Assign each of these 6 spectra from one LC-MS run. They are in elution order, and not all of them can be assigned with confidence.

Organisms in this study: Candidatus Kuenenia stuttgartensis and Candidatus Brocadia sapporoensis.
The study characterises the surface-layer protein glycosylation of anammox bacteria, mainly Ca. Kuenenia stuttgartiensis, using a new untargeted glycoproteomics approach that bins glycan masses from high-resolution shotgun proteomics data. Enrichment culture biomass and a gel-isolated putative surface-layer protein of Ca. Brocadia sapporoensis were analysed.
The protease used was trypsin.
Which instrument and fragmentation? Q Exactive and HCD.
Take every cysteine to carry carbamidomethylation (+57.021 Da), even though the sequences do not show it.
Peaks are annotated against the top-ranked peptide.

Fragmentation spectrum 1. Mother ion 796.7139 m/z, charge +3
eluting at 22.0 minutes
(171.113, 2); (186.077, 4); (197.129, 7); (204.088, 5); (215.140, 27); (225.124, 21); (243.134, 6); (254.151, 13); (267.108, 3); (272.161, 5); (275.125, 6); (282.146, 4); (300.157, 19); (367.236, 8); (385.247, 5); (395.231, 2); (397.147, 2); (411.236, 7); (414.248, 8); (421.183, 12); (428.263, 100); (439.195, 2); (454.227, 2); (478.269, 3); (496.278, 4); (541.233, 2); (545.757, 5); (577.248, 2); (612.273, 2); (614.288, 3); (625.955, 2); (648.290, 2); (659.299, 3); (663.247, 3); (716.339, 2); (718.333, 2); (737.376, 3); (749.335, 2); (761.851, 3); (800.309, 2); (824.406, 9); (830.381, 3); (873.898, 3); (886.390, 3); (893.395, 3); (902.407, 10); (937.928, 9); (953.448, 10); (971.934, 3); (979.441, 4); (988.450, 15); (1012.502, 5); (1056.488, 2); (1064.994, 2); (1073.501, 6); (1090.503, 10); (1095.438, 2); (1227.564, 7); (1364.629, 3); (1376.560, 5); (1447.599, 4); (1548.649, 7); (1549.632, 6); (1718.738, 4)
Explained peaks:
mz,ion
428.26,y(4)+
737.38,y(7)+ +GHD
824.41,y(8)+ +S
953.45,y(9)+ +E
1090.50,y(10)+ +H
545.76,y(10)++
1227.56,y(11)+ +H
614.29,y(11)++
1364.63,y(12)+ +H
761.85,y(14)++ +SA
830.38,y(15)++ +H
873.90,y(16)++ +S
902.41,y(17)++ +G
937.93,y(18)++ +A
988.45,y(19)++ +T
1073.50,y(21)++ +GI
243.13,b(2)+ +EL
300.16,b(3)+ +G
1064.99,b(21)++
411.24,y(4)-NH3+
893.40,y(17)-H2O++
979.44,y(19)-H2O++
225.12,b(2)-H2O+
282.15,b(3)-H2O+
395.23,b(4)-H2O+
496.28,b(5)-H2O+
971.93,b(19)-H2O++
215.14,a(2)+
272.16,a(3)+
171.11,LG internal
267.11,HE internal
275.13,HH internal
385.25,LGIT internal
397.15,SGHD internal
421.18,HDPA internal
Interpretation: ELGITAGSHSAHHHESGHDPAAR(me)
Reliability: moderate, 80%
Neutral mass: 2387.120 Da

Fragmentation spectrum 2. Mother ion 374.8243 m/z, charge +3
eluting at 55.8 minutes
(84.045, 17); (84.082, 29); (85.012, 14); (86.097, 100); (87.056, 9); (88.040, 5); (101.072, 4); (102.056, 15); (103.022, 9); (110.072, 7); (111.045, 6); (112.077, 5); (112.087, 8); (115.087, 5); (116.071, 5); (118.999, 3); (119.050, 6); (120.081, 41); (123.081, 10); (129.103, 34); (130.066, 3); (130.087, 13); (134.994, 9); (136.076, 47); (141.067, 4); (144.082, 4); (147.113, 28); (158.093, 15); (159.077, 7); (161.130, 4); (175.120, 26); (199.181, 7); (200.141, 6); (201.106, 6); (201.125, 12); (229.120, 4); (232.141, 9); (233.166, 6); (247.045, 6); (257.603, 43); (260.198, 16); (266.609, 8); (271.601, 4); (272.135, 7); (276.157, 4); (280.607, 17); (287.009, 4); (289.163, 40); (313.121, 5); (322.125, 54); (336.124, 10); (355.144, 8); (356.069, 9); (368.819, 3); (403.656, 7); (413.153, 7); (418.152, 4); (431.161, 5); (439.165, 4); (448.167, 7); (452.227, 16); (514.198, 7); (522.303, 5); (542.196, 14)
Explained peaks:
mz,ion
175.12,y(1)+ +R
232.14,y(2)+ +G
289.16,y(3)+ +G
452.23,y(4)+ +Y
448.17,y(7)++ +FE(ca)E
542.20,b(4)+
158.09,y(1)-NH3+
272.14,y(3)-NH3+
439.17,y(7)-H2O++
87.06,a(1)+
200.14,a(2)+
514.20,a(4)+
368.82,parent-H2O+++
84.05,imm E-H2O
86.10,imm L/I
102.06,imm E
112.09,imm R-NH3
120.08,imm F
136.08,imm Y
Interpretation: NLFEEYGGR + a calcium ion in place of two protons (+37.947 Da) (site open)
Reliability: strong, 90%
Neutral mass: 1121.451 Da

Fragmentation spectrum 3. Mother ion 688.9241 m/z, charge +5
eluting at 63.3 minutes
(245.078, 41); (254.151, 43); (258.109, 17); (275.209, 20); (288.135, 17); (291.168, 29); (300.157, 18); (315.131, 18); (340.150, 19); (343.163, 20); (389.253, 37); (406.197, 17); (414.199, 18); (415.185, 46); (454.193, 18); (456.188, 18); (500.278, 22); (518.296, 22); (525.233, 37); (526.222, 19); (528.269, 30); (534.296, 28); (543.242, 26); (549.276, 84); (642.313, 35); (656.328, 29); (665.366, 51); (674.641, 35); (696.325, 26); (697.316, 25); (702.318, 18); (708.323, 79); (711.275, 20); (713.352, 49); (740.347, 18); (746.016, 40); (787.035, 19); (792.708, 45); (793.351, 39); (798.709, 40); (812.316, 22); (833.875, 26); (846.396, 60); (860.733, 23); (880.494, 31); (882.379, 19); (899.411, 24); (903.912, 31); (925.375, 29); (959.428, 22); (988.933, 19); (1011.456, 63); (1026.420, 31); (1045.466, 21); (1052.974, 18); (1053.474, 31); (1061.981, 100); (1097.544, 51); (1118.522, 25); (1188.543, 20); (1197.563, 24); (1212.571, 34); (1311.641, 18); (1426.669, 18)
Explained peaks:
mz,ion
275.21,y(2)+ +KK
389.25,y(3)+ +N
518.30,y(4)+ +E
665.37,y(5)+ +F
880.49,y(7)+ +SK
1097.54,y(9)+ +GC
549.28,y(9)++
1212.57,y(10)+ +D
1311.64,y(11)+ +V
656.33,y(11)++
1426.67,y(12)+ +D
846.40,y(14)++ +HQ
903.91,y(15)++ +D
1011.46,y(17)++ +SQ
674.64,y(17)+++
1061.98,y(18)++ +T
708.32,y(18)+++
1118.52,y(19)++ +L
746.02,y(19)+++
1197.56,y(21)++ +GT
798.71,y(21)+++
300.16,b(3)+ +AVE
415.19,b(4)+ +D
528.27,b(5)+ +L
642.31,b(6)+ +N
713.35,b(7)+ +A
899.41,b(9)+ +EG
959.43,y(16)-NH3++
1052.97,y(18)-H2O++
1053.47,y(18)-NH3++
1188.54,y(21)-H2O++
696.33,b(7)-NH3+
882.38,b(9)-NH3+
245.08,ED internal
258.11,AEG internal
315.13,NAE internal
343.16,DLN internal
414.20,DLNA internal
Interpretation: AVEDLNAEGFGTLTSQDHQDVDGCSKFENKK with an M+1 precursor
Reliability: very strong, 99%
Matched intensity: 67%
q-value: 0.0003
Neutral mass: 3439.584 Da (M+1 peak)
Order not fixed by the main ion series: A1-E3, E8-G9, G11-T12, S15-Q16, H18-Q19, G23-C24, S25-K26

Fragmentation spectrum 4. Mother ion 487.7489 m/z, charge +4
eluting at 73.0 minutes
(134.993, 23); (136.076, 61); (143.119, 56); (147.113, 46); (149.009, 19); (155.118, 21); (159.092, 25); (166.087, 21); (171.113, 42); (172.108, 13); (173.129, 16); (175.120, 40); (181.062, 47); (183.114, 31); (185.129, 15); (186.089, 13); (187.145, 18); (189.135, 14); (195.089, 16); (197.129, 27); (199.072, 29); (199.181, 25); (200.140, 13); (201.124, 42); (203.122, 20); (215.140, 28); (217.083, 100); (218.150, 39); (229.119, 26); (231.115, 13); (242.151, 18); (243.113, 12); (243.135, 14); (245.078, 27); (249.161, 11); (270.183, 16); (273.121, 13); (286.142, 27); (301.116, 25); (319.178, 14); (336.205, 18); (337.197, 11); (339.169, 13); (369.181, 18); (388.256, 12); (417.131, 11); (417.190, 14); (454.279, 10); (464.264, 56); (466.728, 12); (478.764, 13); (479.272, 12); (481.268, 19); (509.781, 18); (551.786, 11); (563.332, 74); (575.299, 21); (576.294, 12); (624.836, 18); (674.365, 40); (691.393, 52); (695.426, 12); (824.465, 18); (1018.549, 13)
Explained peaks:
mz,ion
147.11,y(1)+ +K
218.15,y(2)+ +A
388.26,y(4)+ +AV
695.43,y(7)+ +VAH
824.47,y(8)+ +E
481.27,y(9)++ +H
1018.55,y(10)+ +G
509.78,y(10)++
575.30,y(11)++ +M
624.84,y(12)++ +V
674.37,y(13)++ +V
245.08,b(2)+ +DE
417.13,b(4)+ +N(deam)G
200.14,y(2)-H2O+
201.12,y(2)-NH3+
217.08,a(2)+
242.15,GLA internal
270.18,AVV internal
286.14,N(deam)GL internal
Interpretation: DEN(deam)GLAVVMGHEVAHAVAK
Reliability: strong, 90%
Precursor error: +7.4 ppm
Matched intensity: 32%
Neutral mass: 1946.966 Da
Order not fixed by the main ion series: D1-E2, N3-G4, L5-A6, V13-H15, A16-V17

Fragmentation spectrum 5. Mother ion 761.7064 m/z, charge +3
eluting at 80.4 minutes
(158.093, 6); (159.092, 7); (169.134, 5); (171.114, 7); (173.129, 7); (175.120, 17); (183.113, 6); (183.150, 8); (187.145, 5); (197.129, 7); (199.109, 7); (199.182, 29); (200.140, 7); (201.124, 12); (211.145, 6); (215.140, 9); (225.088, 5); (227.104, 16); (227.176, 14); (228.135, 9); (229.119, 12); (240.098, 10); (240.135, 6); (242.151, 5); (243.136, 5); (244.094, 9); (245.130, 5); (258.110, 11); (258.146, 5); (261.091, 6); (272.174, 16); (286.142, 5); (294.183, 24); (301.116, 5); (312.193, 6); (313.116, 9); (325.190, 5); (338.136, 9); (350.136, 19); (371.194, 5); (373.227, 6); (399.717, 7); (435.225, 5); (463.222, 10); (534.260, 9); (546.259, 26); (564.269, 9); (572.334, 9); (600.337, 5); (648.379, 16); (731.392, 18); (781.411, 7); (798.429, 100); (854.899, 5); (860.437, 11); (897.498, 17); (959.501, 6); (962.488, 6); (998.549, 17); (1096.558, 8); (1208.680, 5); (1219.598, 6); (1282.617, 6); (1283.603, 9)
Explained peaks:
mz,ion
175.12,y(1)+ +R
731.39,y(6)+
860.44,y(7)+ +E
959.50,y(8)+ +V
1096.56,y(9)+ +H
1282.62,y(11)+ +AD
171.11,b(2)+ +IG
286.14,b(3)+ +D
158.09,y(1)-NH3+
854.90,y(14)-NH3++
258.15,a(3)+
159.09,imm W
Interpretation: IGDSAIQWEADHVEPCVSIR with an M+1 precursor
Reliability: strong, 90%
Matched intensity: 15%
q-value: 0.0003
Neutral mass: 2282.097 Da (M+1 peak)
Order not fixed by the main ion series: I1-G2, S4-E9, A10-D11, P15-I19

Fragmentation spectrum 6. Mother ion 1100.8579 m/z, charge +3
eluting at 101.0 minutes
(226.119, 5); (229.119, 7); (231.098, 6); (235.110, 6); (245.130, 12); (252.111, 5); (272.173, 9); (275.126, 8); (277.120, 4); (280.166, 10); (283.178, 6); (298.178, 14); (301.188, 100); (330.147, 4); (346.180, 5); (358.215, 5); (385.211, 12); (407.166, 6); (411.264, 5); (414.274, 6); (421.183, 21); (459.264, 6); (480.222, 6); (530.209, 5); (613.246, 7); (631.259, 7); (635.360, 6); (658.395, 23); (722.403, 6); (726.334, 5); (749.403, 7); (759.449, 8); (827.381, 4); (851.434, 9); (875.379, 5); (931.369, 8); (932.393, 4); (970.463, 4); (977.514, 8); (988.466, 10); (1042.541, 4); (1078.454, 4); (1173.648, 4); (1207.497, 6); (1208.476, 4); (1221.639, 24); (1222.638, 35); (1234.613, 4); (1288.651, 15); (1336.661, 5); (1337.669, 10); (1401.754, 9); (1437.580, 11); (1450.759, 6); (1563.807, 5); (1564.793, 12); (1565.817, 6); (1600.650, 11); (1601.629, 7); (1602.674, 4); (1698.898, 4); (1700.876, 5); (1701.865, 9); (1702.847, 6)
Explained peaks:
mz,ion
301.19,y(3)+ +PGK
414.27,y(4)+ +I
658.40,y(6)+ +PF
759.45,y(7)+ +T
1288.65,y(12)+
1401.75,y(13)+ +I
1698.90,y(16)+ +PSI
931.37,b(9)+
1078.45,b(10)+ +F
1207.50,b(11)+ +E
1437.58,b(13)+ +TE
1600.65,b(14)+ +Y
283.18,y(3)-H2O+
749.40,y(14)-NH3++
226.12,b(2)-NH3+
280.17,PSI-H2O internal
298.18,PSI internal
346.18,TPF internal
358.22,PFI internal
411.26,PSII internal
459.26,ITPF internal
Interpretation: NKDGENSADFETEYPSIIN(deam)GDEITPFIPGK with an M+2 precursor
Reliability: strong, 90%
Matched intensity: 44%
Neutral mass: 3299.552 Da (M+2 peak)
Order not fixed by the main ion series: N1-D9, T12-E13, P15-I17, N19-I23, P25-F26, P28-K30